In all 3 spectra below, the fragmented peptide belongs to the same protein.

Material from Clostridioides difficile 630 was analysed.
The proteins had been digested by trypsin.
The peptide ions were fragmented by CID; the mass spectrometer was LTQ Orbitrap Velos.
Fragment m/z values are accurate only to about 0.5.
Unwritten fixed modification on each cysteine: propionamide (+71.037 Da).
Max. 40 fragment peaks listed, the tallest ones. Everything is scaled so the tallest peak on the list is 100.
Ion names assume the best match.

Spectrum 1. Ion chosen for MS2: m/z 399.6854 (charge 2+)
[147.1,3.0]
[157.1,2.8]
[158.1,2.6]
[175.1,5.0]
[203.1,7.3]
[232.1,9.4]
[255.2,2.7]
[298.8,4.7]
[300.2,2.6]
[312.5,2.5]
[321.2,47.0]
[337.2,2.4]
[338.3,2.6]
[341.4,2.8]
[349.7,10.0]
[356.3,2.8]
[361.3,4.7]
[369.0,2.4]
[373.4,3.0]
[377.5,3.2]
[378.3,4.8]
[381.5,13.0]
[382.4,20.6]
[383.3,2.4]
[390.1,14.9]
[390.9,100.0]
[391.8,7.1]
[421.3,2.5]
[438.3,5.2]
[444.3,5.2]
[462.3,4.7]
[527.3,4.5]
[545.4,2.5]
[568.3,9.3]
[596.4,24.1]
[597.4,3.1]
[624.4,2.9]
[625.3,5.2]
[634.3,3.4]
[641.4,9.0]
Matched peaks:
147.1  y1
438.3  y3
596.4  y5
203.1  b2
361.3  b4
421.3  y3-NH3
634.3  b6-H2O
175.1  a2
232.1  a3
390.9  prec-H2O++
597.4  y5 isotope
Putative peptide: SDGTYQK (strong, 90%)

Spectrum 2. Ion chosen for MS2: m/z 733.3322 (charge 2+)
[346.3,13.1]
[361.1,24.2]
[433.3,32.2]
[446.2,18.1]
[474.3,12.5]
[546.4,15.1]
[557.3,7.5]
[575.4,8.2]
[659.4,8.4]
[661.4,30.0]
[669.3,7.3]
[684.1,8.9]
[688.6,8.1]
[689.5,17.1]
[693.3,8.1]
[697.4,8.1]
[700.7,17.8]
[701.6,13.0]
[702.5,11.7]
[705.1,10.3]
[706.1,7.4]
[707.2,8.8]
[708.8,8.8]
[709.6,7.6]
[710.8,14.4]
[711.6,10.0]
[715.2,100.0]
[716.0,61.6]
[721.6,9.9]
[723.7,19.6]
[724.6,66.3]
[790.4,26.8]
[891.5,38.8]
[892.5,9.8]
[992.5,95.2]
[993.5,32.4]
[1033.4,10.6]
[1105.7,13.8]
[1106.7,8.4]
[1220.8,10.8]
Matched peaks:
346.3  y3
433.3  y4
546.4  y5
661.4  y6
790.4  y7
891.5  y8
992.5  y9
1105.7  y10
361.1  b3
474.3  b4
575.4  b5
1033.4  b9
557.3  b5-H2O
446.2  a4 or y8++
724.6  prec-H2O++
892.5  y8 isotope
993.5  y9 isotope
1106.7  y10 isotope
Putative peptide: MNDITTEDISGNR (very strong, 99%)

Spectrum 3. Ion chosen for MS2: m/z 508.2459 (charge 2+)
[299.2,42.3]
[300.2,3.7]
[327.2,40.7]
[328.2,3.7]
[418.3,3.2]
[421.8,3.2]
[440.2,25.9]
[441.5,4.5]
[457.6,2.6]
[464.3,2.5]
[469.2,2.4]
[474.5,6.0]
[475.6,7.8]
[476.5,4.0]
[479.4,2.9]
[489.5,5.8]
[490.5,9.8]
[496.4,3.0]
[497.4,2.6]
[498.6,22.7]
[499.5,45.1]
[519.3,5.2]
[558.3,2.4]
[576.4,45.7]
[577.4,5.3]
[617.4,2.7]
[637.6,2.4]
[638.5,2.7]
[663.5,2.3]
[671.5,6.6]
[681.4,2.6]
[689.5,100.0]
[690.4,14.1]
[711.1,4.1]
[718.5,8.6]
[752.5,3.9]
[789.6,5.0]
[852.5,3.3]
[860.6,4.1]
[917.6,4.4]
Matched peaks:
418.3  y4
519.3  y5
576.4  y6
689.5  y7
852.5  y8
327.2  b2
440.2  b3
558.3  y6-H2O
671.5  y7-H2O
299.2  a2
499.5  prec-H2O++
577.4  y6 isotope
690.4  y7 isotope
Putative peptide: YYLGTDGAR (very strong, 99%)

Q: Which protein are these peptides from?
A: Cell wall protein cwp22 (cwp22, Q183E7).

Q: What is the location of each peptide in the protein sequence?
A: SDGTYQK (190-196), YYLGTDGAR (227-235), MNDITTEDISGNR (536-548).

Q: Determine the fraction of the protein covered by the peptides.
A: Sequence coverage is 5% (29 of 644 residues).